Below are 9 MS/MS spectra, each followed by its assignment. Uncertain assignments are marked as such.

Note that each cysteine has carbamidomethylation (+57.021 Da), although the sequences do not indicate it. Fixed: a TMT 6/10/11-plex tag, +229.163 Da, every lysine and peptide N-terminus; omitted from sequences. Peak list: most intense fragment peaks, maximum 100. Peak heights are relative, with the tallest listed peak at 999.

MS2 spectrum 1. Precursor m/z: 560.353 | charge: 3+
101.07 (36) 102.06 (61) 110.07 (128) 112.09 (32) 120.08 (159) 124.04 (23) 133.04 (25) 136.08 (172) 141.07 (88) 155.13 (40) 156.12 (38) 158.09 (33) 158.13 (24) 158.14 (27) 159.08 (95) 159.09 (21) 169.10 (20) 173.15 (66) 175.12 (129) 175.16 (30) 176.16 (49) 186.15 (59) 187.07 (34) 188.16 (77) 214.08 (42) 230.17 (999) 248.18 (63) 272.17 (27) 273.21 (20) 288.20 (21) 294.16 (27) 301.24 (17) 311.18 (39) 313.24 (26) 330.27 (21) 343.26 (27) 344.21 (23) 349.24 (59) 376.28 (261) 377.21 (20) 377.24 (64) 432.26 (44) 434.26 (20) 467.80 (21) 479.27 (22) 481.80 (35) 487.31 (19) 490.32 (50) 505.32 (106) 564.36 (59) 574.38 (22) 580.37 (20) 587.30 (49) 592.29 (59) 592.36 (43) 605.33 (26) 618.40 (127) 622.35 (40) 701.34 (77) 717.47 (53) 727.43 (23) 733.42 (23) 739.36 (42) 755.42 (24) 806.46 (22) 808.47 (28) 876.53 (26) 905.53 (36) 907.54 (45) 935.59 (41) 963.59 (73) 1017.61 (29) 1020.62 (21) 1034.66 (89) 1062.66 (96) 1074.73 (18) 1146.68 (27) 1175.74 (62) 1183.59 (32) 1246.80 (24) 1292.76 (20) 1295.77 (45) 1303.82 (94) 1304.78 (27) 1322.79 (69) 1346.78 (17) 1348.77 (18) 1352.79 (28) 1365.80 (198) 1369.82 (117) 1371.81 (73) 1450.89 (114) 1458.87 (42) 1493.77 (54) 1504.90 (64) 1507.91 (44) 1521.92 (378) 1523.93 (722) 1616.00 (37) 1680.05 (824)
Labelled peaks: immonium E (102.06); immonium F (120.08); intact tag (230.17); a1 (349.24); y1 (376.28); b1 (377.24); b2 (434.26); b5++ (481.80); y2-H2O (487.31); y2 (505.32); b4 (605.33); y3 (618.40); y4 (717.47); y5 (1074.73)
Best candidate: FGGNKVIEK
Probability correct: 90%
Next best: none close
Modified residues: only the fixed ones; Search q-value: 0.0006

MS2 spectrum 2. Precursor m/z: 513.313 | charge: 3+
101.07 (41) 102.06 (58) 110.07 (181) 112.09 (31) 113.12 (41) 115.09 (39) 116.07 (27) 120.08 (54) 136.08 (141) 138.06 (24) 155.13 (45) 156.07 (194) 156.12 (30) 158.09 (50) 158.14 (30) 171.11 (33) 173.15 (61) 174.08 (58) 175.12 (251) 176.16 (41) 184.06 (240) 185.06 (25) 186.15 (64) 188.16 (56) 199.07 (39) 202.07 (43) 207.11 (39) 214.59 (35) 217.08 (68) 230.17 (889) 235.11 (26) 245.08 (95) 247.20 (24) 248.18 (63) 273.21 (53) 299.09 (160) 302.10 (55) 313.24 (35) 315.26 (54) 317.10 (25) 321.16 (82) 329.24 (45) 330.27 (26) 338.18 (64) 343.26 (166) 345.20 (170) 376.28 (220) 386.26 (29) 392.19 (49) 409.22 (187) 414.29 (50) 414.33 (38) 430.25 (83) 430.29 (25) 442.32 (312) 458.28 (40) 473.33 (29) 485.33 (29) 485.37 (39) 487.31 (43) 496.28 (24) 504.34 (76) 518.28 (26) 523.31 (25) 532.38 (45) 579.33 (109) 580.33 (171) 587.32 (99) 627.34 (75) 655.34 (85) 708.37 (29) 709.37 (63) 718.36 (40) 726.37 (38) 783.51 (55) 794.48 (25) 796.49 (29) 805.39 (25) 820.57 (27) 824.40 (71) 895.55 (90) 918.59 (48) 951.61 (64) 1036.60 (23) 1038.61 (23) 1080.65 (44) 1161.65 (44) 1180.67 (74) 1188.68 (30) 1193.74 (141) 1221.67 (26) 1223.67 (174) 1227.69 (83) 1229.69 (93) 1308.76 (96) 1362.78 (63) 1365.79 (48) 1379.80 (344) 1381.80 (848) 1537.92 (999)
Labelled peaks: immonium E (102.06); intact tag (230.17); b1 (345.20); y1 (376.28); a2 (430.29); b2 (458.28); b3 (587.32); b4 (718.36); b5 (805.39); y3 (820.57); y4 (951.61); y5 (1080.65); y6 (1193.74); parent (1537.92)
Best candidate: DLEMSKK
Probability correct: 90%
Next best: none close
Modified residues: only the fixed ones; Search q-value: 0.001

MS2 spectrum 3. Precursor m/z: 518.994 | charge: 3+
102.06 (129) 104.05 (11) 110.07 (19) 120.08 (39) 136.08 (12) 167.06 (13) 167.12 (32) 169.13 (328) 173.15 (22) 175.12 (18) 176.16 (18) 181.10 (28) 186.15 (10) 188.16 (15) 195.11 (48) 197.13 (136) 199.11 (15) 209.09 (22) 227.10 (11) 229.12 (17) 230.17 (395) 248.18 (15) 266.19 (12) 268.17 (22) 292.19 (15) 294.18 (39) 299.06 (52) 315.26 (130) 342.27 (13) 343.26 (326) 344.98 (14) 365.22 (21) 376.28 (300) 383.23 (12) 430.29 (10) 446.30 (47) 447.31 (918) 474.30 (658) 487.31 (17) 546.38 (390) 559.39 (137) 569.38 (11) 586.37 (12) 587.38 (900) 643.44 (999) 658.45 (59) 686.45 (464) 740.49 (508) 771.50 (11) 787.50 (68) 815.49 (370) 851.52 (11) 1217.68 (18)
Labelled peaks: immonium E (102.06); immonium M (104.05); int PP-CO (167.12); int PV-CO (169.13); int PP (195.11); int PV (197.13); int EP-CO (199.11); int EP-H2O (209.09); int EP (227.10); int VE (229.12); intact tag (230.17); int PVA (268.17); int PPV (294.18); a1 (315.26); b1 (343.26); int PPVA (365.22); y1 (376.28); y2-NH3 (430.29); a2 (446.30); y2 (447.31); b2 (474.30); y3 (546.38); a3 (559.39); b3 (587.38); y4 (643.44); a4 (658.45); b4 (686.45); y5 (740.49); a5 (787.50); b5 (815.49); y6-H2O (851.52)
Best candidate: IMLVEPPVAK
Probability correct: 99%
Next best: none close
Modified residues: only the fixed ones; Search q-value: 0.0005

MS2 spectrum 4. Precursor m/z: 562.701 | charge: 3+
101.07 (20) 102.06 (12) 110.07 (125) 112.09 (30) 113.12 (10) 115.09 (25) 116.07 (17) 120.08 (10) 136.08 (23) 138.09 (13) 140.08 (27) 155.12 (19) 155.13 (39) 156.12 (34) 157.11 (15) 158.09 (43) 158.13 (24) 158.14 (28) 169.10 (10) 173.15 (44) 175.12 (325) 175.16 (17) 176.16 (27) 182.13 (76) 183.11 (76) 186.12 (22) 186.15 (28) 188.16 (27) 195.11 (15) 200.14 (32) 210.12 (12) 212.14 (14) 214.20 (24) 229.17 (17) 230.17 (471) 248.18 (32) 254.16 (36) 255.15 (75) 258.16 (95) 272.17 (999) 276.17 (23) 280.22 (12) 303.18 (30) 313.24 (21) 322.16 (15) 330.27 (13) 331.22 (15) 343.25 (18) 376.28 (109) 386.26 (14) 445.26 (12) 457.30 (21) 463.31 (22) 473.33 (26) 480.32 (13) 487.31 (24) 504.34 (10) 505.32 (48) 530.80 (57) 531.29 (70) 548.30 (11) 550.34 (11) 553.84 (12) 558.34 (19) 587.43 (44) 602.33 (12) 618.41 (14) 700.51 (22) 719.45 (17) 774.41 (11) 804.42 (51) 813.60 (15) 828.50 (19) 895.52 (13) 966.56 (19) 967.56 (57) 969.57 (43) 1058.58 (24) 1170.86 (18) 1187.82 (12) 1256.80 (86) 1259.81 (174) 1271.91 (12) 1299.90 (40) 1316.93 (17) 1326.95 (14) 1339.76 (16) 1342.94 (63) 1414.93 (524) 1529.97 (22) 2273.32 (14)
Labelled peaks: immonium E (102.06); immonium R-NH3 (112.09); y1-H2O (157.11); y1-NH3 (158.09); y1 (175.12); intact tag (230.17); y2-H2O (254.16); y2-NH3 (255.15); y2 (272.17); int KE (487.31); y7++ (550.34); b1 (587.43); int KED (602.33); b2 (700.51); b3 (813.60); y6-NH3 (969.57); b4 (1170.86); a5 (1271.91); b5 (1299.90); b6 (1414.93)
Best candidate: KIIKEDPR
Probability correct: 99%
Next best: none close
Modified residues: only the fixed ones; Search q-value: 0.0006

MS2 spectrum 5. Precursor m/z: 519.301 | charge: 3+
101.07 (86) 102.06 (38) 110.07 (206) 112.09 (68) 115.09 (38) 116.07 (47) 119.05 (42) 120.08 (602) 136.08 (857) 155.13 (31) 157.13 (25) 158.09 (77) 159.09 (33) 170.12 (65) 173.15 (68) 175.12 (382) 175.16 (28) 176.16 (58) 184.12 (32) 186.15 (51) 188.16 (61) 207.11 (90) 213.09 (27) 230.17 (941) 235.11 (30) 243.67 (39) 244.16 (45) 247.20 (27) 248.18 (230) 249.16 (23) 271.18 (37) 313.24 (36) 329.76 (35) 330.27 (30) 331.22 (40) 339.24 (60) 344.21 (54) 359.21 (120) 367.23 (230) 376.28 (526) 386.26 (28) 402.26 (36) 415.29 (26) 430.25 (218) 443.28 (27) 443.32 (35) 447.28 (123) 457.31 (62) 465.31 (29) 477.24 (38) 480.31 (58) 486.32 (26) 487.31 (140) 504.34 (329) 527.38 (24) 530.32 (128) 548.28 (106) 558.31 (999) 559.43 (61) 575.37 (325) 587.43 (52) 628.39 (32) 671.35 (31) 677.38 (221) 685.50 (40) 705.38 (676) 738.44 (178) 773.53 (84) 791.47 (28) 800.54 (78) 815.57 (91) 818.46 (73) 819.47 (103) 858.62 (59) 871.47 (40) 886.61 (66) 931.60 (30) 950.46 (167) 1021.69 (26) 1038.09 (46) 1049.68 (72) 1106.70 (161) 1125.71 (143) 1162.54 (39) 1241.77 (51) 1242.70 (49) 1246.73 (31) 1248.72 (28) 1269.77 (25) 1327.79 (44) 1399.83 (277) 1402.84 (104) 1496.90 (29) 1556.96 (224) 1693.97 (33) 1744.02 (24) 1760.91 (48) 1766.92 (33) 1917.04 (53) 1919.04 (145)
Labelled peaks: immonium Q (101.07); immonium E (102.06); immonium F (120.08); immonium Y (136.08); int YA-CO (207.11); intact tag (230.17); int YA (235.11); y2-NH3++ (244.16); a1 (331.22); b1 (359.21); y1 (376.28); a2 (402.26); b2 (430.25); y2-H2O (486.32); y2-NH3 (487.31); y2 (504.34); a3 (530.32); b3 (558.31); y3 (575.37); a4 (677.38); b4 (705.38); y4 (738.44); b5 (818.46)
Best candidate: EAQFLYAQK
Probability correct: 99%
Next best: none close
Modified residues: only the fixed ones; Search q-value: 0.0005

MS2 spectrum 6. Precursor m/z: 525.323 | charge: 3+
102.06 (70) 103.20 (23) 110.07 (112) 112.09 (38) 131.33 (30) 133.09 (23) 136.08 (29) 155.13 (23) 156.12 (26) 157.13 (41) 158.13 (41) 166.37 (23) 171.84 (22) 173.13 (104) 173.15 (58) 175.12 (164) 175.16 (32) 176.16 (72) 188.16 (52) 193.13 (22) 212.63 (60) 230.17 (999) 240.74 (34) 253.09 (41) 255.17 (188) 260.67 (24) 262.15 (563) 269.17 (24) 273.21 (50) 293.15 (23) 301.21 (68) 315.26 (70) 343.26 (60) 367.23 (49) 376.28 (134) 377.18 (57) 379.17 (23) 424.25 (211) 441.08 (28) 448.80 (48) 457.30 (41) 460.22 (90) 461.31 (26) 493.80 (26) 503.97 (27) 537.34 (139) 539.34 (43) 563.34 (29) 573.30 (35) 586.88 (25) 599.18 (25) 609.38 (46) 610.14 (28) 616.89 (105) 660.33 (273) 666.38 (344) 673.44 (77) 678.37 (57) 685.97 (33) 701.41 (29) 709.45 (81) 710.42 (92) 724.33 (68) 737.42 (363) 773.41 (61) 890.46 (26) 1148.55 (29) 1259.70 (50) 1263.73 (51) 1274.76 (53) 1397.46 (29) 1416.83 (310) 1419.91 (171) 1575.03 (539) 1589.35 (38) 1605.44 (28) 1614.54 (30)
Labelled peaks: immonium Y (136.08); intact tag (230.17); a1 (273.21); b1 (301.21); y1 (376.28); y3++ (448.80); y2 (539.34); b3 (563.34); b4 (678.37)
Best candidate: AYVDKYK
Probability correct: 90%
Next best: none close
Modified residues: only the fixed ones; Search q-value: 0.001

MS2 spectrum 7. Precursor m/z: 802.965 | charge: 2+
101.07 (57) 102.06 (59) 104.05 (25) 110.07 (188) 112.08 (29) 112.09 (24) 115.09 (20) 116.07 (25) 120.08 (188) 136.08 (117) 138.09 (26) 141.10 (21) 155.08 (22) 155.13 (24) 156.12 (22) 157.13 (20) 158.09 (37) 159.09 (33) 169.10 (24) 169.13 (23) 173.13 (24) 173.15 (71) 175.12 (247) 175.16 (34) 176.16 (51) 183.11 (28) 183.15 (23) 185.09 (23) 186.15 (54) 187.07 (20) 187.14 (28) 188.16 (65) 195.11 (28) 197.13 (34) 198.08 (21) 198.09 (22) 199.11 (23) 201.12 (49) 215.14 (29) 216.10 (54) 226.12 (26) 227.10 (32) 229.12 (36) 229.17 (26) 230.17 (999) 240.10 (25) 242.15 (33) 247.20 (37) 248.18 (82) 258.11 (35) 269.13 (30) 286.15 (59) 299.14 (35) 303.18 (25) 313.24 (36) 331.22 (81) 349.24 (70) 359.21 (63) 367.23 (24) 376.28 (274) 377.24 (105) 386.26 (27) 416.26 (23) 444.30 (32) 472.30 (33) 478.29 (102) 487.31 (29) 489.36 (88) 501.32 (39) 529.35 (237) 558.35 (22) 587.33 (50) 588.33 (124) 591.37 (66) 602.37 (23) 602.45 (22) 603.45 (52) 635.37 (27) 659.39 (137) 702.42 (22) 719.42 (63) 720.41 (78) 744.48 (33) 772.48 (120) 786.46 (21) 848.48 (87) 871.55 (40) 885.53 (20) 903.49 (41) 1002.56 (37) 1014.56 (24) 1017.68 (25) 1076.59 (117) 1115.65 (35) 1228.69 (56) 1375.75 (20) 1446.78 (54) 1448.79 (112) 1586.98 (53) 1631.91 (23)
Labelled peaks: immonium Q (101.07); immonium E (102.06); immonium R-NH3 (112.09); immonium F (120.08); y1-NH3 (158.09); y1 (175.12); intact tag (230.17); y2-NH3 (286.15); y2 (303.18); a1 (349.24); b1 (377.24); y3 (416.26); b2 (478.29); y4 (529.35); b3 (591.37); b4 (720.41); b5 (848.48); y7 (885.53); y8 (1014.56); b7 (1076.59); y10 (1228.69)
Best candidate: FTIEQIDLLQR
Probability correct: 99%
Next best: none close
Modified residues: only the fixed ones; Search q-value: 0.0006

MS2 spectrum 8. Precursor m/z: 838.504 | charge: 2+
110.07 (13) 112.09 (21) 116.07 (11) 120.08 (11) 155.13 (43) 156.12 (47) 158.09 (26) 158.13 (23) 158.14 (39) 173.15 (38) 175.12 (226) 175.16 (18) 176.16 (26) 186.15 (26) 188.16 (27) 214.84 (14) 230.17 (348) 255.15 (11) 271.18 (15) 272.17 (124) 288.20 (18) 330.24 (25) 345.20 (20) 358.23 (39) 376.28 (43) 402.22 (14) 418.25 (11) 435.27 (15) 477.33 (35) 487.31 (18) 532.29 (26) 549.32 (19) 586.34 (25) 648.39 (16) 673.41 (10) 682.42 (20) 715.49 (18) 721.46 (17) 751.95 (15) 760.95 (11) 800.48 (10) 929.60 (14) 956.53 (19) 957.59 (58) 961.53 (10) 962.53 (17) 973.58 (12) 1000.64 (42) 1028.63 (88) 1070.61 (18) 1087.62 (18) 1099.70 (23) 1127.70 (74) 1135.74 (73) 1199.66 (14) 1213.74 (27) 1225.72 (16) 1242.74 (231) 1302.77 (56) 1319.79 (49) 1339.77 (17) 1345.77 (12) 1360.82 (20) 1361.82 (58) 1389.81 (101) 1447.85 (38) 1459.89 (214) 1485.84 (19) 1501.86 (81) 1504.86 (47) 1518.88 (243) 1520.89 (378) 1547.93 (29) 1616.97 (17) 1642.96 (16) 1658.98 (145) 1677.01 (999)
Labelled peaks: immonium R-NH3 (112.09); immonium F (120.08); y1-NH3 (158.09); y1 (175.12); intact tag (230.17); y2-NH3 (271.18); y2 (288.20); a1 (330.24); b1 (358.23); y3-NH3 (418.25); y3 (435.27); y4-NH3 (532.29); y4 (549.32); y5 (648.39); b2 (715.49); a4 (929.60); b4 (957.59); y8 (961.53); a5 (1000.64); b5 (1028.63); a6 (1099.70); b6 (1127.70)
Best candidate: QKNQAVNFLR
Probability correct: 90%
Next best: none close
Modified residues: only the fixed ones; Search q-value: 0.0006

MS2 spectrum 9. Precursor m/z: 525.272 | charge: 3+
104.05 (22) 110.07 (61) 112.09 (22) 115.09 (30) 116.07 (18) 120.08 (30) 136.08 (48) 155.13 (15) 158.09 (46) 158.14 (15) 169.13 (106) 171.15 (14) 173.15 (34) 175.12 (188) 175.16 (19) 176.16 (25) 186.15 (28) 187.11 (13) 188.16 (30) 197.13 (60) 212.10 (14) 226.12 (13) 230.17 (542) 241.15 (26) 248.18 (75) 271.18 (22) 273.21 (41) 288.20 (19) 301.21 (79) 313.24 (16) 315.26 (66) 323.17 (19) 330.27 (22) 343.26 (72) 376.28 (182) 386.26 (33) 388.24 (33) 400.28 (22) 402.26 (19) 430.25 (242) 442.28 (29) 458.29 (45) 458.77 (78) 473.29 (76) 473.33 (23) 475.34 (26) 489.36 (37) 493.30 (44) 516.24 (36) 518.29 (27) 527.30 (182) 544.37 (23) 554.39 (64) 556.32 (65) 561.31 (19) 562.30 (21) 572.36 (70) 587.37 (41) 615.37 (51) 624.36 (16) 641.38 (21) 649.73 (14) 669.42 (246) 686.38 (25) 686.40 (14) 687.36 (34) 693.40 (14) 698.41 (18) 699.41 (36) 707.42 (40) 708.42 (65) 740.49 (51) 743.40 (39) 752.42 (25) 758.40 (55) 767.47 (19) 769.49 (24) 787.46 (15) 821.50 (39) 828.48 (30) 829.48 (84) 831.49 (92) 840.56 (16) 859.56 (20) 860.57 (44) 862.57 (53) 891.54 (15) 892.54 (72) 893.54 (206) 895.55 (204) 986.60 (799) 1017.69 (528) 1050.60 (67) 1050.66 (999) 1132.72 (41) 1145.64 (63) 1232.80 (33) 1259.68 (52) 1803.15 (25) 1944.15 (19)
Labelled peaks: immonium M (104.05); immonium R-NH3 (112.09); y1-NH3 (158.09); y1 (175.12); intact tag (230.17); a1 (273.21); b1 (301.21); a2 (402.26); b2 (430.25); b3 (527.30); b4 (624.36); y6-CH4SO (687.36); b5 (752.42); y7-CH4SO (758.40)
Best candidate: AEPPQAM(ox)NALMR
Probability correct: 80%
Next best: AEPPQAMNALM(ox)R [5%]
Too few site-determining ions to place the modification firmly.

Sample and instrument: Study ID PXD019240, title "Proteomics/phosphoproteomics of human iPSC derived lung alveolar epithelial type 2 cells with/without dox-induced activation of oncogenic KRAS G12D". Organism: Homo sapiens. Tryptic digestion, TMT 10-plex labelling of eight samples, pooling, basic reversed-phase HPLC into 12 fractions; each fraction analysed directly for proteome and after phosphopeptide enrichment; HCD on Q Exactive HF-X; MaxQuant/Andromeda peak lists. The proteins had been digested by trypsin. The instrument was Q Exactive HF-X. Where isotope peaks gave a fragment's charge, it was converted to its singly charged m/z.